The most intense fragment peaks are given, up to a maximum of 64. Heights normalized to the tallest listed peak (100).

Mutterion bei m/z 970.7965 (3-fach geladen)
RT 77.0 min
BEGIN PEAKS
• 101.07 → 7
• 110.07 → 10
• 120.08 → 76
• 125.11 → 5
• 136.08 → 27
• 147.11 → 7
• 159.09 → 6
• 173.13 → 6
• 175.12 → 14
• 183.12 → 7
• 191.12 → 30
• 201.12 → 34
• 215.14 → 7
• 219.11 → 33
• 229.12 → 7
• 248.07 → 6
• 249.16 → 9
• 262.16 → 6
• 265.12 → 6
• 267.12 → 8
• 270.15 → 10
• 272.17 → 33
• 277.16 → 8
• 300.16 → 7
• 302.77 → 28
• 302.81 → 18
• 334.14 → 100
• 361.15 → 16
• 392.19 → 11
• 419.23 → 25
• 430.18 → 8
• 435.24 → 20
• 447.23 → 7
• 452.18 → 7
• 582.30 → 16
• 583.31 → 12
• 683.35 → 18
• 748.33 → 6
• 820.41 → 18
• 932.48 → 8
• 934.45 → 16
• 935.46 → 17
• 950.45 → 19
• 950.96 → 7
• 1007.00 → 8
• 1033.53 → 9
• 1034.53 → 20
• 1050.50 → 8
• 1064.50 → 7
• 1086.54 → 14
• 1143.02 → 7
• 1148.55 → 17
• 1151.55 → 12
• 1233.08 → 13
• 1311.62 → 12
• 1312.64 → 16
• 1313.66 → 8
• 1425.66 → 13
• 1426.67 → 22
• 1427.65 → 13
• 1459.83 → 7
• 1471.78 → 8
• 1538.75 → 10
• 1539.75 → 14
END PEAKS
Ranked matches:
1) FADIYMASLSC[Carbamidomethyl]LLNYDVNHTFYPR | 0.99
PTMs: carbamidomethylation on C11; Formula: C133H192N32O38S2; Monoisotopic mass: 2909.3517 Da; Matched intensity: 65%; Bond coverage: 15 of 23; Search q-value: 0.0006; Measured neutral mass: 2909.368 Da; Residues the ladder does not order: F1-A2, Y5-L12
Peak identities:
BEGIN PEAKS
• 101.07 → 7 (unknown)
• 110.07 → 10 (imm. H)
• 120.08 → 76 (imm. F)
• 125.11 → 5 (unknown)
• 136.08 → 27 (imm. Y)
• 147.11 → 7 (unknown)
• 159.09 → 6 (unknown)
• 173.13 → 6 (SL-CO internal)
• 175.12 → 14 (y1)
• 183.12 → 7 (unknown)
• 191.12 → 30 (a2)
• 201.12 → 34 (SL internal)
• 215.14 → 7 (unknown)
• 219.11 → 33 (b2)
• 229.12 → 7 (DI internal)
• 248.07 → 6 (SC[Carbamidomethyl] internal)
• 249.16 → 9 (IY-CO internal)
• 262.16 → 6 (unknown)
• 265.12 → 6 (unknown)
• 267.12 → 8 (unknown)
• 270.15 → 10 (unknown)
• 272.17 → 33 (y2)
• 277.16 → 8 (IY internal)
• 300.16 → 7 (ADI internal)
• 302.77 → 28 (unknown)
• 302.81 → 18 (unknown)
• 334.14 → 100 (b3)
• 361.15 → 16 (LSC[Carbamidomethyl] internal)
• 392.19 → 11 (DIY internal)
• 419.23 → 25 (a4)
• 430.18 → 8 (unknown)
• 435.24 → 20 (y3)
• 447.23 → 7 (b4)
• 452.18 → 7 (unknown)
• 582.30 → 16 (y4)
• 583.31 → 12 (unknown)
• 683.35 → 18 (y5)
• 748.33 → 6 (unknown)
• 820.41 → 18 (y6)
• 932.48 → 8 (unknown)
• 934.45 → 16 (y7)
• 935.46 → 17 (y7 13C)
• 950.45 → 19 (unknown)
• 950.96 → 7 (unknown)
• 1007.00 → 8 (unknown)
• 1033.53 → 9 (y8)
• 1034.53 → 20 (unknown)
• 1050.50 → 8 (unknown)
• 1064.50 → 7 (unknown)
• 1086.54 → 14 (unknown)
• 1143.02 → 7 (unknown)
• 1148.55 → 17 (y9)
• 1151.55 → 12 (unknown)
• 1233.08 → 13 (unknown)
• 1311.62 → 12 (y10)
• 1312.64 → 16 (unknown)
• 1313.66 → 8 (unknown)
• 1425.66 → 13 (y11)
• 1426.67 → 22 (unknown)
• 1427.65 → 13 (unknown)
• 1459.83 → 7 (unknown)
• 1471.78 → 8 (unknown)
• 1538.75 → 10 (y12)
• 1539.75 → 14 (y12 13C)
END PEAKS

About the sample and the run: Species in the dataset: Mus musculus and Rattus norvegicus. The digesting enzyme was trypsin. How were the ions fragmented? By HCD.